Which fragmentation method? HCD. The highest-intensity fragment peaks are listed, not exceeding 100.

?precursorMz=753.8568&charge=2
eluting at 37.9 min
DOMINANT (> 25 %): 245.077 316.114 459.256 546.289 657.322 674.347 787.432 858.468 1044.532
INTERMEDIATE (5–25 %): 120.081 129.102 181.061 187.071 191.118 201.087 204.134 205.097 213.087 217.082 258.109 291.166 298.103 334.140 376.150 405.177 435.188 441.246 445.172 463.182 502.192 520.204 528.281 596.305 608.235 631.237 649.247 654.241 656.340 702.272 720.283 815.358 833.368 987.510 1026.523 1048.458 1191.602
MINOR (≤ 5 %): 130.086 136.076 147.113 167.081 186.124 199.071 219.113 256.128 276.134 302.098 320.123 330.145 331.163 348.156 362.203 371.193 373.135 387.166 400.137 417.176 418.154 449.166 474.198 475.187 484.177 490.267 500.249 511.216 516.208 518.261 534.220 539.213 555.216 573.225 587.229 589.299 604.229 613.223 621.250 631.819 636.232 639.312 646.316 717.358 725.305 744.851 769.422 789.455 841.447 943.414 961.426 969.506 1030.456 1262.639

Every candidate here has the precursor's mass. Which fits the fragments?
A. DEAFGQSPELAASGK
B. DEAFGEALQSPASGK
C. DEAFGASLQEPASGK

Result: B, DEAFGEALQSPASGK. Matched ions (b and y): 14 for A, 24 for B and 16 for C.

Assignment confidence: 99%
Labelled peaks:
120.081 imm. F
129.102 y1-H2O+
130.086 y1-NH3+
147.113 y1+
186.124 y2-H2O+
187.071 internal-GE
191.118 internal-AF-CO
201.087 internal-EA
204.134 y2+
205.097 internal-FG
217.082 a2+
219.113 internal-AF
245.077 b2+
256.128 internal-SPA
258.109 internal-GEA
276.134 internal-AFG
291.166 y3+
298.103 b3-H2O+
316.114 b3+
330.145 internal-EAF-H2O
334.140 internal-FGE
348.156 internal-EAF
362.203 y4+
371.193 internal-GEAL
405.177 internal-EAFG
435.188 a4+
441.246 y5-H2O+
445.172 b4-H2O+
459.256 y5+
463.182 b4+
502.192 b5-H2O+
520.204 b5+
528.281 y6-H2O+
546.289 y6+
596.305 y12++
621.250 a6+
631.237 b6-H2O+
631.819 y13++
649.247 b6+
656.340 y7-H2O+
657.322 y7-NH3+
674.347 y7+
702.272 b7-H2O+
720.283 b7+
744.851 p-H2O++
769.422 y8-H2O+
787.432 y8+
815.358 b8-H2O+
833.368 b8+
841.447 y9-NH3+
858.468 y9+
943.414 b9-H2O+
961.426 b9+
969.506 y10-H2O+
987.510 y10+
1026.523 y11-H2O+
1030.456 b10-H2O+
1044.532 y11+
1048.458 b10+
1191.602 y12+
1262.639 y13+